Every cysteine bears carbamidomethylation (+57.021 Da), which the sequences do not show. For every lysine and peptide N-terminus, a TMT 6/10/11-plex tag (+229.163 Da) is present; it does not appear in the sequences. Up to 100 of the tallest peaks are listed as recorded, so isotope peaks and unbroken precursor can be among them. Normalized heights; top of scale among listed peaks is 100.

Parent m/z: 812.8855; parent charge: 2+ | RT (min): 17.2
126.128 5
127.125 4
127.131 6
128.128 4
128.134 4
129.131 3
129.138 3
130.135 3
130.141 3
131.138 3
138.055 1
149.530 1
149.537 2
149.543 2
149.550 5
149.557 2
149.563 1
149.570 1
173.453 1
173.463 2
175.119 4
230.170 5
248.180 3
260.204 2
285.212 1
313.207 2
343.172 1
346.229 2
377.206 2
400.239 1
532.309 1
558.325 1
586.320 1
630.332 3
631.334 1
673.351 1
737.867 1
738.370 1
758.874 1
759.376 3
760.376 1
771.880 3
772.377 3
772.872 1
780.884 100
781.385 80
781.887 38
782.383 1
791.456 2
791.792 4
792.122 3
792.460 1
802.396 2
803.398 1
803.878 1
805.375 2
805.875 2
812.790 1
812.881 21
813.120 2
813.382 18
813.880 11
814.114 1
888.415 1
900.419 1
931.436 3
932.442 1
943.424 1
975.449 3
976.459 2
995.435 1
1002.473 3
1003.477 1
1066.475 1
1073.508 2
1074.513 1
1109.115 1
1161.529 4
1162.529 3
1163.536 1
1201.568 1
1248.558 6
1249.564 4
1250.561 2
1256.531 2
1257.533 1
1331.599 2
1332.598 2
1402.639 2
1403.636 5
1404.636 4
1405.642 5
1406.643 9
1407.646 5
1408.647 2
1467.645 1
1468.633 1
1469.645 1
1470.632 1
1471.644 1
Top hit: M[+15.9949]SWSEEAAQNAR (confidence 0.90)
PTMs: oxidation on M1; Formula: C64[13C]4H106N19[15N]O24S; Monoisotopic mass: 1623.7514 Da; Bond coverage: 8 of 11; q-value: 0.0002; Protein match: Cysteine-rich secretory protein 1 (CRISP1, P54107); Taxon: Homo sapiens; Observed mass: 1623.756 Da; Order not shown by the fragments: A8-A11
Peak identities: 126.128 is reporter ion; 127.125 is reporter ion; 127.131 is reporter ion; 128.128 is reporter ion; 128.134 is reporter ion; 129.131 is reporter ion; 129.138 is reporter ion; 130.135 is reporter ion; 130.141 is reporter ion; 131.138 is reporter ion; 175.119 is y1; 230.170 is tag ion; 343.172 is y3-NH3; 377.206 is b1; 400.239 is b2-CH4SO; 586.320 is b3-CH4SO; 630.332 is y6; 631.334 is y6 isotope; 673.351 is b4-CH4SO; 759.376 is y7; 760.376 is y7 isotope; 780.884 is precursor-CH4SO^2+; 781.385 is precursor-CH4SO^2+ isotope; 781.887 is precursor-CH4SO^2+ 2nd isotope; 782.383 is precursor-CH4SO^2+ 3rd isotope; 802.396 is b5-CH4SO; 803.398 is b5-CH4SO isotope; 803.878 is precursor-H2O^2+; 812.881 is precursor^2+; 813.382 is precursor^2+ isotope; 813.880 is precursor^2+ 2nd isotope; 888.415 is y8; 931.436 is b6-CH4SO; 932.442 is b6-CH4SO isotope; 975.449 is y9; 976.459 is y9 isotope; 995.435 is b6; 1002.473 is b7-CH4SO; 1003.477 is b7-CH4SO isotope; 1066.475 is b7; 1073.508 is b8-CH4SO; 1074.513 is b8-CH4SO isotope; 1161.529 is y10; 1162.529 is y10 isotope; 1163.536 is y10 2nd isotope; 1201.568 is b9-CH4SO; 1248.558 is y11; 1249.564 is y11 isotope; 1250.561 is y11 2nd isotope

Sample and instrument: Sampled organism(s): Homo sapiens. Sample details: material: sperm from semen; clinical group: normal. Protein digestion was performed with trypsin. MS2 spectra: HCD, acquired on Orbitrap Fusion.